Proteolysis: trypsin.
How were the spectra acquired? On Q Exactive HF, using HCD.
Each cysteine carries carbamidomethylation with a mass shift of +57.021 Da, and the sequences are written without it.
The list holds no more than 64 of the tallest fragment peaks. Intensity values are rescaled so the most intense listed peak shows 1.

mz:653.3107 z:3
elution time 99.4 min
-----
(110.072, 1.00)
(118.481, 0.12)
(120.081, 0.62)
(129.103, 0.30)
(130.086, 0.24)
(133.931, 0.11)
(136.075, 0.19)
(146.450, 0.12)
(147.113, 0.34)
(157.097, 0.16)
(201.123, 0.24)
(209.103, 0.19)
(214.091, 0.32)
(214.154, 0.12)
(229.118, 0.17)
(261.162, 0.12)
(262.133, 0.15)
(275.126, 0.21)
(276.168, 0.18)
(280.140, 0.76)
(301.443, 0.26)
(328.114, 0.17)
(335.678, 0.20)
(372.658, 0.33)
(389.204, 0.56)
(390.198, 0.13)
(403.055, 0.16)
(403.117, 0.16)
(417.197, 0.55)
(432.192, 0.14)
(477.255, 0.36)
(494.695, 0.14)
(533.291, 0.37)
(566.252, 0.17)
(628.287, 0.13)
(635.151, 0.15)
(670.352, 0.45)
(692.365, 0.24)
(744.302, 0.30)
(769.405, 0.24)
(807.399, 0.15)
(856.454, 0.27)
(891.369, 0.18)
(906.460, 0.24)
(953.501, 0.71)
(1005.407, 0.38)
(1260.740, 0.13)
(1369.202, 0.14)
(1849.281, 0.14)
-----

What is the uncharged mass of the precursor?
With 1.00728 as the proton mass, (m/z − 1.00728) × 3 = 1956.910 Da.

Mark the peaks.
147.113: y1 +K; 533.291: y5; 670.352: y6 +H; 335.678: y6^2+; 856.454: y8 +SV; 953.501: y9 +P; 477.255: y9^2+; 280.140: b3 +AAH; 417.197: b4 +H; 209.103: b4^2+; 744.302: b7 +PDD; 372.658: b7^2+; 891.369: b8 +F; 1005.407: b9 +N; 129.103: y1-H2O; 130.086: y1-NH3; 262.133: b3-H2O; 494.695: b9-NH3^2+; 389.204: a4; 201.123: int SL; 229.118: int LD; 275.126: int HH; 328.114: int PDD; 110.072: imm(H); 120.081: imm(F)

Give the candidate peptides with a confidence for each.
AAHHPDDFNPSVHASLDK - 99%